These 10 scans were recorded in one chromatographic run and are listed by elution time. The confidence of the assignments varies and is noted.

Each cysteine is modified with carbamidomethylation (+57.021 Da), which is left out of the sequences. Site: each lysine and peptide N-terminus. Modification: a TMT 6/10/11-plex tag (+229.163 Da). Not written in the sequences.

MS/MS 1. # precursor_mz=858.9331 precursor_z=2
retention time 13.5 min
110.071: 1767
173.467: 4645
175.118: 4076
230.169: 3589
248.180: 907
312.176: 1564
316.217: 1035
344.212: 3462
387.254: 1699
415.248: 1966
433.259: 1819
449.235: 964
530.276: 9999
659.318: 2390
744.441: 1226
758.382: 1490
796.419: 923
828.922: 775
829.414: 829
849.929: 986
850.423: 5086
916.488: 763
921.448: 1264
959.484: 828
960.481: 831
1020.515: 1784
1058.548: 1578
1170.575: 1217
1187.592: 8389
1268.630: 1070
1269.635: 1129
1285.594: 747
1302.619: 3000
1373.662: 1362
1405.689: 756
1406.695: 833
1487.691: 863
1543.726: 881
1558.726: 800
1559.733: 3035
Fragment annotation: {"immonium H": 110.071, "y1": 175.118, "intact tag": 230.169, "y2": 312.176, "a1": 316.217, "b1": 344.212, "a2": 387.254, "b2": 415.248, "y3": 449.235, "b3": 530.276, "b4": 659.318, "b5": 758.382, "y6": 796.419, "prec-H2O++": 849.929, "prec-NH3++": 850.423, "b6": 921.448, "y7": 959.484, "y7 isotope": 960.481, "b7": 1020.515, "y8": 1058.548, "y9-NH3": 1170.575, "y9": 1187.592, "b9": 1268.630, "b9 isotope": 1269.635, "y10-NH3": 1285.594, "y10": 1302.619, "y11": 1373.662, "b10": 1405.689, "b10 isotope": 1406.695}
Top hit: NAN(deam)EVYVTFHHR, secure, 99%
Backbone bonds with an ion: 10 of 11; Neutral mass: 1715.852 Da

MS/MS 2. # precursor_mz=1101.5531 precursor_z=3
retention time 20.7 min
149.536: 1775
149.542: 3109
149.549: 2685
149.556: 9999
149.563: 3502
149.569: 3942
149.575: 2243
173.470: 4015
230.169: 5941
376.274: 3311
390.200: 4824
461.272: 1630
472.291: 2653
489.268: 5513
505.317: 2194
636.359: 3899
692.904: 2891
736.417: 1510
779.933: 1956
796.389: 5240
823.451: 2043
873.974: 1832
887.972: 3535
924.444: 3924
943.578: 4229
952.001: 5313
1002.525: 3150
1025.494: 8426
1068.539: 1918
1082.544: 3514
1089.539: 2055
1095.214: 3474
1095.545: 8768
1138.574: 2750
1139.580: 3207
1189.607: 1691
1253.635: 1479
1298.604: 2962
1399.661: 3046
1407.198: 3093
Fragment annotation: {"intact tag": 230.169, "y1": 376.274, "b1": 390.200, "a2": 461.272, "b4++": 472.291, "b2": 489.268, "y2": 505.317, "y3": 636.359, "b9++": 692.904, "b10++": 736.417, "b11++": 779.933, "y4": 796.389, "b12++": 823.451, "b13++": 887.972, "y5": 924.444, "b4": 943.578, "b14++": 952.001, "b15++": 1002.525, "y6": 1025.494, "b16++": 1082.544, "prec-H2O+++": 1095.214, "prec-NH3+++": 1095.545, "y7": 1138.574, "y7 isotope": 1139.580, "b18++": 1189.607, "b19++": 1253.635, "y8": 1298.604, "y9": 1399.661, "y21++": 1407.198}
Top hit: CVPKPGSSLSSSEQTCLTQCMEK at M+1, secure, 99%
Backbone bonds with an ion: 17 of 22; Neutral mass: 3301.637 Da (M+1 peak)

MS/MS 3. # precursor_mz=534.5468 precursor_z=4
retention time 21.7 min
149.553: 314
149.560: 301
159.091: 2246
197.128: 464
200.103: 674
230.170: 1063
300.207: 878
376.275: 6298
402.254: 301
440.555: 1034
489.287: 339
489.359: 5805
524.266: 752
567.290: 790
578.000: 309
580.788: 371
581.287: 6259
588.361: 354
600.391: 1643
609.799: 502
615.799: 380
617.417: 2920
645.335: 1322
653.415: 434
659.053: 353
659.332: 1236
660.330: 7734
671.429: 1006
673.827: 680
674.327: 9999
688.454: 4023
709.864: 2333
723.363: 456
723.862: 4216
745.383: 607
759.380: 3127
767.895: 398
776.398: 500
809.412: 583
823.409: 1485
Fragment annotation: {"immonium W": 159.091, "int. AQ": 200.103, "intact tag": 230.170, "y1": 376.275, "b2": 402.254, "b3": 489.287, "y2": 489.359, "b8++": 524.266, "b9++": 581.287, "y3-NH3": 600.391, "y3": 617.417, "y4-NH3": 671.429, "b10++": 674.327, "y4": 688.454, "b11++": 723.862, "b12++": 759.380, "b6": 776.398, "b13++": 823.409}
Top hit: TASTADRDNWVAQLK at M+1, secure, 99%
Backbone bonds with an ion: 10 of 14; Neutral mass: 2134.158 Da (M+1 peak)

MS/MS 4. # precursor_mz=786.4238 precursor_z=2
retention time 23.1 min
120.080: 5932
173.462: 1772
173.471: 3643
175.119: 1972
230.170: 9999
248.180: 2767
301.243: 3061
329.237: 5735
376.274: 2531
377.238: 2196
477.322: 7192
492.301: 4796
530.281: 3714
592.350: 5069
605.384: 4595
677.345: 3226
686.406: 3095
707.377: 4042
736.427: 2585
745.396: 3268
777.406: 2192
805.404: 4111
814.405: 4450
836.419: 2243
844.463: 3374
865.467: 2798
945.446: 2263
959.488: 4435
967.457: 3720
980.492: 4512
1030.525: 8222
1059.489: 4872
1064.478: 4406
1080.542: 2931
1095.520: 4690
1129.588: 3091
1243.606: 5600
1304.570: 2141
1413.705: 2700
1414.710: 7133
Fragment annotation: {"intact tag": 230.170, "a1": 301.243, "b1": 329.237, "y1": 376.274, "y2": 477.322, "b2": 492.301, "y3": 592.350, "b3": 605.384, "y4": 707.377, "b4": 736.427, "y5": 836.419, "b5": 865.467, "y6": 967.457, "b6": 980.492, "y7": 1080.542, "b7": 1095.520, "y8": 1243.606}
Top hit: VYLMEN(deam)DTK, secure, 99%
Backbone bonds with an ion: 8 of 8; Neutral mass: 1570.833 Da

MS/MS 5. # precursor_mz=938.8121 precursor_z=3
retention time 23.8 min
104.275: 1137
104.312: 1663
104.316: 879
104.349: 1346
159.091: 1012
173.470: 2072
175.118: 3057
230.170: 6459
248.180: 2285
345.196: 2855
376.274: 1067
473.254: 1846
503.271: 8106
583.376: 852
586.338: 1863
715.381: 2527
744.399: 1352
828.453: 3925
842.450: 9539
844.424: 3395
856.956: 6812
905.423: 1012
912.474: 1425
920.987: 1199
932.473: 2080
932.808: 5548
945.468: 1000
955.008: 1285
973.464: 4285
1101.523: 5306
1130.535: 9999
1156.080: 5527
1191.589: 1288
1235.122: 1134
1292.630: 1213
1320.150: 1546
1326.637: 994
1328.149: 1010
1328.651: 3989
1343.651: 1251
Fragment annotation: {"immonium W": 159.091, "y1": 175.118, "intact tag": 230.170, "b1": 345.196, "b2": 473.254, "y4": 503.271, "int. PQK": 583.376, "b3": 586.338, "b4": 715.381, "y10++": 744.399, "b10++": 842.450, "b5": 844.424, "y12++": 856.956, "y7": 905.423, "y13-NH3++": 912.474, "y13++": 920.987, "prec-H2O+++": 932.473, "prec-NH3+++": 932.808, "a6": 945.468, "b12++": 955.008, "b6": 973.464, "b7": 1101.523, "y9": 1130.535, "b15++": 1156.080, "b16++": 1191.589, "y18++": 1235.122, "b18++": 1320.150, "b9": 1326.637}
Top hit: DQLEEEQPQKPQWTDAWAR at M+1, secure, 99%
Backbone bonds with an ion: 13 of 18; Neutral mass: 2813.414 Da (M+1 peak)

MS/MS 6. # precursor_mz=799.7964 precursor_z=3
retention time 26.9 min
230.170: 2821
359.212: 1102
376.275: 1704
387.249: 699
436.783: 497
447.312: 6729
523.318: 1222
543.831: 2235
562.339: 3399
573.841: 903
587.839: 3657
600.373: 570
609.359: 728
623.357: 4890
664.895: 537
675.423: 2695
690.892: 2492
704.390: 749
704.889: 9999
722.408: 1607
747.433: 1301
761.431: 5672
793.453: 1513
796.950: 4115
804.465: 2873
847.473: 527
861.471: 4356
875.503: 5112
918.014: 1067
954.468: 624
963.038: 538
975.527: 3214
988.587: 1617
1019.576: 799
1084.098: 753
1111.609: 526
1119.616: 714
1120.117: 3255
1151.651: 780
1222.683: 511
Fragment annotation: {"intact tag": 230.170, "b1": 359.212, "y1": 376.275, "y2": 447.312, "b5++": 523.318, "y3": 562.339, "b6++": 587.839, "b7++": 623.357, "y4": 675.423, "b8++": 704.889, "b9++": 761.431, "prec-H2O+++": 793.453, "b10++": 796.950, "y5": 804.465, "b11++": 861.471, "y6": 875.503, "b12++": 918.014, "y13++": 963.038, "b13++": 975.527, "y7": 988.587, "y14++": 1019.576, "y8": 1151.651, "y9": 1222.683}
Top hit: ELSKEEAYIAELDAK at M+1, probable, 90%
Backbone bonds with an ion: 12 of 14; Neutral mass: 2396.367 Da (M+1 peak)

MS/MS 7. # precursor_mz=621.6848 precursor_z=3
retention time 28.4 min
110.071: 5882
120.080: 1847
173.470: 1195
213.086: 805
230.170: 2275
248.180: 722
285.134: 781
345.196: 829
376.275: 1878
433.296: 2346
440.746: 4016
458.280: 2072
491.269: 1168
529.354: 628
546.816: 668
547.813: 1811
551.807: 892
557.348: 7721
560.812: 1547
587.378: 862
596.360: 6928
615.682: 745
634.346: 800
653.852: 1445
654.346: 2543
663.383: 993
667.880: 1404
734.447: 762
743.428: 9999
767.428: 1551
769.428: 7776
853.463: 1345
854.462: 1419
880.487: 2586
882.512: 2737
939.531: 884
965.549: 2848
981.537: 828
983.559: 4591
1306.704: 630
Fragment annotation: none made
Top hit: no reliable match
Neutral mass: 1862.033 Da

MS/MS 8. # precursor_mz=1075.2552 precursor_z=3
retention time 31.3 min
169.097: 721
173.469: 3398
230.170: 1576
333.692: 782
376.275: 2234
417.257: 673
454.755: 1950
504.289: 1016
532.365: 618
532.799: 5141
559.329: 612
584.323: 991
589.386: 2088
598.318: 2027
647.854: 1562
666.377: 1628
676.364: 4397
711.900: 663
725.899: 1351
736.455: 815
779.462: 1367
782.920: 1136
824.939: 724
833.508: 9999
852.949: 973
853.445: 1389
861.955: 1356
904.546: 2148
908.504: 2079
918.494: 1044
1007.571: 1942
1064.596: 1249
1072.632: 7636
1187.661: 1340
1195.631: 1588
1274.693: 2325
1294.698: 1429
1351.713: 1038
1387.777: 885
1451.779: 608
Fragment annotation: {"int. PA": 169.097, "intact tag": 230.170, "b4++": 333.692, "y1": 376.275, "y6++": 417.257, "b6++": 454.755, "b7++": 504.289, "y3": 532.365, "b8++": 532.799, "y4": 589.386, "b9++": 598.318, "b10++": 647.854, "b4": 666.377, "b11++": 676.364, "b12++": 725.899, "y5": 736.455, "b5": 779.462, "b13++": 782.920, "y6": 833.508, "b15-H2O++": 852.949, "b15-NH3++": 853.445, "b15++": 861.955, "y7": 904.546, "b6": 908.504, "b16++": 918.494, "b7": 1007.571, "b8": 1064.596, "y9": 1072.632, "y10": 1187.661, "b9": 1195.631, "y11": 1274.693, "b10": 1294.698, "b11": 1351.713, "y12": 1387.777}
Top hit: VAEHLEVGMVGVNTGLISDPAAPFGGVK at M+1, secure, 99%
Backbone bonds with an ion: 21 of 27; Neutral mass: 3222.744 Da (M+1 peak)

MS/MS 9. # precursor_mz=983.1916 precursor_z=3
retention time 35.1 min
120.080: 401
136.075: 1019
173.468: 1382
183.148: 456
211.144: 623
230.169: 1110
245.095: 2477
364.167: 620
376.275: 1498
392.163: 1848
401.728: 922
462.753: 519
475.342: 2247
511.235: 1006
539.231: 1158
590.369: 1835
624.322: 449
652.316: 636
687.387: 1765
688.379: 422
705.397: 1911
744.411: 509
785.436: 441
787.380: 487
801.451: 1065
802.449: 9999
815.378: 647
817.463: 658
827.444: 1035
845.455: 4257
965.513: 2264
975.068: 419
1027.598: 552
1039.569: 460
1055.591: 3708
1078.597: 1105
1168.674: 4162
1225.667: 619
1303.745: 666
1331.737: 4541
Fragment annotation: {"immonium F": 120.080, "immonium Y": 136.075, "int. PI-CO": 183.148, "int. PI": 211.144, "intact tag": 230.169, "int. PM(ox)": 245.095, "y1": 376.275, "int. PM(ox)F": 392.163, "y5++": 401.728, "y2": 475.342, "int. PM(ox)FF": 539.231, "y3": 590.369, "int. PM(ox)FFL": 652.316, "b4": 687.387, "y4": 705.397, "b5": 744.411, "y5": 802.449, "int. PM(ox)FFLY": 815.378, "a6": 817.463, "b6-H2O": 827.444, "b6": 845.455, "y6": 965.513, "a8": 1027.598, "b8": 1055.591, "y7": 1078.597, "b9": 1168.674, "y8": 1225.667, "a10": 1303.745, "b10": 1331.737}
Top hit: QTLDGTPILYPM(ox)FFLYPN(deam)DVK, secure, 98%
Backbone bonds with an ion: 14 of 20; Neutral mass: 2946.553 Da

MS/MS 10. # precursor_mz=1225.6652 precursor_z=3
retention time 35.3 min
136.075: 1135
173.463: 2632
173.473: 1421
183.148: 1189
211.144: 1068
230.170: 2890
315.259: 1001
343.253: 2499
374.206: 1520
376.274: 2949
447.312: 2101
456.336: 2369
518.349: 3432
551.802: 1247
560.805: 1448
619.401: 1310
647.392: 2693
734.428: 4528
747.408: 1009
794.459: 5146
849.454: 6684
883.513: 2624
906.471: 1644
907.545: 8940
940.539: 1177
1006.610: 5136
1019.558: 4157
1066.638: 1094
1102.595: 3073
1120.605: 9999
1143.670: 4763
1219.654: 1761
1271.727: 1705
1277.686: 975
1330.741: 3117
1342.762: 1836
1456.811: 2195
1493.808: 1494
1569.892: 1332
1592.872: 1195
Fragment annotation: {"immonium Y": 136.075, "int. PI-CO": 183.148, "int. PI": 211.144, "intact tag": 230.170, "a1": 315.259, "b1": 343.253, "int. PIY": 374.206, "y1": 376.274, "y2": 447.312, "b2": 456.336, "y3": 518.349, "b3": 619.401, "y4": 647.392, "b4": 734.428, "y5": 794.459, "b5": 849.454, "y14++": 883.513, "b6": 906.471, "y6": 907.545, "y15++": 940.539, "y7": 1006.610, "b7": 1019.558, "b8-H2O": 1102.595, "b8": 1120.605, "y8": 1143.670, "prec-NH3+++": 1219.654, "y9": 1271.727, "y21++": 1277.686, "b10": 1330.741, "y10": 1342.762, "y11": 1456.811, "b11": 1493.808, "y12": 1569.892, "b12": 1592.872}
Top hit: ILYDN(deam)GLTPIYVSDNPVLNAQHVLFEAAK at M+1, probable, 90%
Backbone bonds with an ion: 25 of 28; Neutral mass: 3673.974 Da (M+1 peak)

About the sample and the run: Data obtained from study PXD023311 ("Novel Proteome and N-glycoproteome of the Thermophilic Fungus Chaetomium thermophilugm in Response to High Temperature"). organism=Thermochaetoides thermophila. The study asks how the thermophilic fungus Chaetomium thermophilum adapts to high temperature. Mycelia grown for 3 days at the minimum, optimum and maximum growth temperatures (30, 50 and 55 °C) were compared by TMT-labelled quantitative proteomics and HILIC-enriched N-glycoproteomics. enzyme=trypsin. The instrument in this experiment was Q Exactive Plus; ions were fragmented by HCD.